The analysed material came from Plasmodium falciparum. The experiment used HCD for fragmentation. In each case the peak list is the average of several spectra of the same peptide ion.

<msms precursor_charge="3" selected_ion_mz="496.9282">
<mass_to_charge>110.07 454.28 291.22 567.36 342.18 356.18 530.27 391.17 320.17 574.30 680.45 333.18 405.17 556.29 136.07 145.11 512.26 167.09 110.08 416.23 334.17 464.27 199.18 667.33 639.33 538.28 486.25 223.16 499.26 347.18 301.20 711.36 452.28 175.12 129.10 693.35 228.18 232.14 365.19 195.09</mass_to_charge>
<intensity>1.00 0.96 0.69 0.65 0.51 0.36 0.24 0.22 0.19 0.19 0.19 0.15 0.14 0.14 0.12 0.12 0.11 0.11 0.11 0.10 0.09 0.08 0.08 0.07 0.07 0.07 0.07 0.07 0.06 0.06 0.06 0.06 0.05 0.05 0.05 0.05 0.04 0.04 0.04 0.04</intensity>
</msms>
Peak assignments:
- y1 +K[iTRAQ4plex], 291.22
- y2 +Y, 454.28
- y3 +I, 567.36
- y4 +L, 680.45
- b1 +[iTRAQ4plex]-S, 232.14
- b6 2+, 405.17
- b3-H3PO4, 416.23
- b5-H3PO4, 574.30
- b6-H3PO4, 711.36
- b6-H3PO4 2+, 356.18
- parent-H3PO4 3+, 464.27
- int(GH-CO), 167.09
- int(GH), 195.09
- imm(H), 110.07
- imm(Y), 136.07
- whole tag, 145.11
Candidate: [iTRAQ4plex]-STT[Phospho]TGHLIYK[iTRAQ4plex] (possible, 45%); alternatively [iTRAQ4plex]-STTT[Phospho]GHLIYK[iTRAQ4plex] (unlikely, 35%); alternatively [iTRAQ4plex]-ST[Phospho]TTGHLIYK[iTRAQ4plex] (unlikely, 15%)
The peaks do not settle the modification site.